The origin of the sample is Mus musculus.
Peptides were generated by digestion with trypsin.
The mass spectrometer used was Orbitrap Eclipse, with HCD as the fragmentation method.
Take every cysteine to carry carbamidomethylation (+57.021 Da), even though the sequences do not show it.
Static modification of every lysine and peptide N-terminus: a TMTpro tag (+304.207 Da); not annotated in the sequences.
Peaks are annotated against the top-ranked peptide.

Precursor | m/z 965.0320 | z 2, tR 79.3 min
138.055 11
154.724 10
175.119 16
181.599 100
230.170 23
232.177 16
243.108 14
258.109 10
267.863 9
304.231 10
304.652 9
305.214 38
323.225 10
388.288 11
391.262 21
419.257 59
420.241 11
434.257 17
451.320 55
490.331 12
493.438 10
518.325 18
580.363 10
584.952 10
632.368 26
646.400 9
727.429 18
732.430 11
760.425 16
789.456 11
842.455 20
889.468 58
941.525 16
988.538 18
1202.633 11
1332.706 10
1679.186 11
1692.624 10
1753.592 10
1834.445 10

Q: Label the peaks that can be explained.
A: 451.32 (y1) | 580.36 (y2) | 727.43 (y3) | 842.46 (y4) | 941.53 (y5) | 419.26 (b1) | 518.33 (b2) | 632.37 (b3) | 760.43 (b4) | 889.47 (b5) | 988.54 (b6) | 1202.63 (b8) | 391.26 (a1) | 490.33 (a2) | 732.43 (a4) | 243.11 (internal NQ) | 258.11 (internal QE) | 305.21 (whole tag)

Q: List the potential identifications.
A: NVNQEVVDFEK (prob. 0.99)

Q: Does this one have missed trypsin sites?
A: The peptide contains none.

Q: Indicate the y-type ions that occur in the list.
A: y1, y2, y3, y4 and y5.

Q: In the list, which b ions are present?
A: b1, b2, b3, b4, b5, b6 and b8.